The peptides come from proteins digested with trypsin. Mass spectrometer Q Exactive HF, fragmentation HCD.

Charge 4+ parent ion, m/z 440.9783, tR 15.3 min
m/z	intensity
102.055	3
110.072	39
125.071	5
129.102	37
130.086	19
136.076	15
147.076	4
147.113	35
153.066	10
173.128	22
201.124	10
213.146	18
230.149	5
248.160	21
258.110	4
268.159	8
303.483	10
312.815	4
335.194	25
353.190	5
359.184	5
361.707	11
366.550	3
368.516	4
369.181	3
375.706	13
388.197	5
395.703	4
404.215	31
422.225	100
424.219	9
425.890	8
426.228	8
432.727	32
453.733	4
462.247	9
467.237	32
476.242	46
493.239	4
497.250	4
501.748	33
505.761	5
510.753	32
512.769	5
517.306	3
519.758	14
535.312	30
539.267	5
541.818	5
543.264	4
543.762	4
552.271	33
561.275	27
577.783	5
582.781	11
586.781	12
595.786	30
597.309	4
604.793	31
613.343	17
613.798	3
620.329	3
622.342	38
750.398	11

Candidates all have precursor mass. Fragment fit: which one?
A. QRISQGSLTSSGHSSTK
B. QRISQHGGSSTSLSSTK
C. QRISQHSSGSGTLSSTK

Which one? B, QRISQHGGSSTSLSSTK. How many b and y ions match? 6 for A, 15 for B and 11 for C.

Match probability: 0.99
Ions assigned: Imm-H 110.072 | y1-H2O 129.102 | y1-NH3 130.086 | y1 147.113 | int. IS-CO 173.128 | int. IS 201.124 | y2-H2O 230.149 | y2 248.160 | y5(2+) 268.159 | y3 335.194 | y7-H2O(2+) 353.190 | b6(2+) 375.706 | b7-NH3(2+) 395.703 | b7(2+) 404.215 | y4 422.225 | b8(2+) 432.727 | b9-H2O(2+) 467.237 | b9(2+) 476.242 | y11-H2O(2+) 497.250 | b10-H2O(2+) 510.753 | b10(2+) 519.758 | y5 535.312 | b11-H2O(2+) 561.275 | b12-H2O(2+) 604.793 | b5 613.343 | b12(2+) 613.798 | y6 622.342 | b6 750.398